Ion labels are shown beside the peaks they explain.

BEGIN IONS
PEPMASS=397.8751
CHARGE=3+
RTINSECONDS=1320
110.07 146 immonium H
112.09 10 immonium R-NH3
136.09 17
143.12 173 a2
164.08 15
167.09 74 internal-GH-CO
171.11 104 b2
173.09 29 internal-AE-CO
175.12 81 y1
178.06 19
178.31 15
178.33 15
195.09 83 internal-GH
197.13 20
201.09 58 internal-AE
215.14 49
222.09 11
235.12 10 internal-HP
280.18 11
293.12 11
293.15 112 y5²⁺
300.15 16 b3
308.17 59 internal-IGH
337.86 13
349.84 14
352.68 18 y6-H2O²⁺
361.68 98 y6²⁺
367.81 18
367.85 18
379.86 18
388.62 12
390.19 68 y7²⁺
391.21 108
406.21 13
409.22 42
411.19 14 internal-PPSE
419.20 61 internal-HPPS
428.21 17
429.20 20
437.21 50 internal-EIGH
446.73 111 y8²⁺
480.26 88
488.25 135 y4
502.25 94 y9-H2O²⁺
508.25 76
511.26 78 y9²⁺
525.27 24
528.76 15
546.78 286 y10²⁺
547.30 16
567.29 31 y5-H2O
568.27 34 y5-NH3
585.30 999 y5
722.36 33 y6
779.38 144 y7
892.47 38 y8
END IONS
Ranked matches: {"VAEIGHPPSER": "99%"}
Modifications: none | Calculated mass: 1190.6044 Da | Precursor error: -0.8 ppm | Matched intensity: 82% | Bond coverage: 8 of 10

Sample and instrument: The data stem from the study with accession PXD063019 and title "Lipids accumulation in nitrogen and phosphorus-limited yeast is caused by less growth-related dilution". The study's record names Yarrowia lipolytica and Rhodotorula toruloides. Recorded for this sample: strain: IFO0880; material: cells; method: label-free data-dependent acquisition, Orbitrap Fusion Lumos. The digesting enzyme was trypsin. Fragmented using HCD.